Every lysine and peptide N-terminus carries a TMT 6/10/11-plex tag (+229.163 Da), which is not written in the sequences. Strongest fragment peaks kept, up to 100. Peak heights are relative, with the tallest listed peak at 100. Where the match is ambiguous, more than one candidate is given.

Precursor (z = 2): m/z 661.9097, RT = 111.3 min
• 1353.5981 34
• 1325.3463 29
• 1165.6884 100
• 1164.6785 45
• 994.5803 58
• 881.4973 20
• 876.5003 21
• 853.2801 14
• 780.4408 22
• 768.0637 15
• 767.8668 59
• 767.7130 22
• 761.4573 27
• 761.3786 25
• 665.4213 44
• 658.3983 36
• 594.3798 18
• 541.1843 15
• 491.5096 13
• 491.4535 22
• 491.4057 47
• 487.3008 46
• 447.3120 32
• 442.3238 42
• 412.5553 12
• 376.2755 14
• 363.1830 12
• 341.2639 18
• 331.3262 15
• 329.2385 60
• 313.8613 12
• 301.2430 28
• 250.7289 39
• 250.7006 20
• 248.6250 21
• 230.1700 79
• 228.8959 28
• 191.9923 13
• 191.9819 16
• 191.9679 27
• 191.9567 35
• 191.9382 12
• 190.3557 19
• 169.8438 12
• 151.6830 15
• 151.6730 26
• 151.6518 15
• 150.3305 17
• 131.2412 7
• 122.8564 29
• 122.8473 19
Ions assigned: 376.2755 (y1+ +K), 447.3120 (y2+ +A), 594.3798 (y3+ +F), 665.4213 (y4+ +A), 780.4408 (y5+ +D), 881.4973 (y6+ +T), 994.5803 (y7+ +L), 329.2385 (b1+ +V), 442.3238 (b2+ +L), 658.3983 (b4+ +TD), 876.5003 (b6+ +AF), 301.2430 (a1+), 230.1700 (intact tag)
Leading candidate: VLTDAFAK 99%
PTMs: only the fixed ones; Elemental formula: C56[13C]8H105N11[15N]2O16; Monoisotopic mass: 1321.8011 Da; Precursor mass error: +2.8 ppm; Intensity explained: 33%; Cleavages seen: 7 of 7; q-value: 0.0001; Measured neutral mass: 1321.805 Da; Residues whose order the peaks leave open: none

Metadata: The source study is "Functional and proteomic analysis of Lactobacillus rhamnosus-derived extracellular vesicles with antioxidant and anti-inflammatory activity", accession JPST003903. Sample source (organism): Lacticaseibacillus rhamnosus. Sample details: strain: BS-Pro-8 (KCTC 15876BP); material: bacterial vesicles (extracellular vesicles and cell-derived vesicles, pooled); method: TMT 6-plex, nano-LC C18, Orbitrap Exploris 480; tmt channels: extracellular vesicles and cell-derived vesicles. Digestion was done with trypsin. Ions fragmented via HCD.